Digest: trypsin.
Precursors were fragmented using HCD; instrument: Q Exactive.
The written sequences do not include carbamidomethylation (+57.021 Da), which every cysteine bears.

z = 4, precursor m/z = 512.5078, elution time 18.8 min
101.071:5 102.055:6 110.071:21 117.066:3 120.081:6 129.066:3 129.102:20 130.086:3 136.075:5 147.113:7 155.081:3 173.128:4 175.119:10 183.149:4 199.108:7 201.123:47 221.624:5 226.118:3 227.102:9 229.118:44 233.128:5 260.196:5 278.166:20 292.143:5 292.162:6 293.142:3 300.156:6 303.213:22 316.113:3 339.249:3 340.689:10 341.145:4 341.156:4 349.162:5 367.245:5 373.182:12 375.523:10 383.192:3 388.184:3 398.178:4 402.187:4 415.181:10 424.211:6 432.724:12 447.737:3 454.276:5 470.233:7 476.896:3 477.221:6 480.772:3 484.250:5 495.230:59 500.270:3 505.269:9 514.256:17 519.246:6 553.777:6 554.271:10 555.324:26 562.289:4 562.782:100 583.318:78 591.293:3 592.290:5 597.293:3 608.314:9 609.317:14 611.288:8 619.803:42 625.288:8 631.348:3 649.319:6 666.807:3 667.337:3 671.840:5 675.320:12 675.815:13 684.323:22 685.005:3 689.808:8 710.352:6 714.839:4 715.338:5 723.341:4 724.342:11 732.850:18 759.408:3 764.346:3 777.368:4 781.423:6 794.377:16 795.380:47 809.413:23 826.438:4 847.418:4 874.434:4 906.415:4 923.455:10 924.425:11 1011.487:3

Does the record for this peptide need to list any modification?
Nope.

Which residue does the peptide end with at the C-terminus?
Aspartate, D.

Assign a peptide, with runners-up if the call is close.
  TDRPLPENPYHSRPRPD 99%

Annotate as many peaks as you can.
y_4 = 484.250, y_7++ = 432.724, y_8++ = 514.256, y_9++ = 562.782, y_9+++ = 375.523, y_10++ = 619.803, y_11++ = 684.323, y_12++ = 732.850, y_16+++ = 649.319, b_3 = 373.182, b_4 = 470.233, b_5 = 583.318, b_5++ = 292.162, b_6++ = 340.689, b_7 = 809.413, b_8 = 923.455, b_10++ = 592.290, b_14+++ = 554.271, y_6-NH3 = 710.352, y_7-NH3 = 847.418, y_7-NH3++ = 424.211, y_9-H2O++ = 553.777, y_10-NH3++ = 611.288, y_11-H2O++ = 675.320, y_11-NH3++ = 675.815, y_12-NH3++ = 724.342, a_5 = 555.324, a_7 = 781.423, int(PE-CO) = 199.108, int(PE) = 227.102, int(PEN) = 341.145, int(RPL) = 367.245, int(PYH) = 398.178, E immonium = 102.055, H immonium = 110.071, Y immonium = 136.075

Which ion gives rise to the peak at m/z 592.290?
That's b_10++ at m/z 592.290, in other words the first 10 residues (TDRPLPENPY), charge 2+.

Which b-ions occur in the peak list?
b3, b4, b5, b6, b7, b8, b10 and b14.

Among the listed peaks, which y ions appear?
y4, y7, y8, y9, y10, y11, y12 and y16.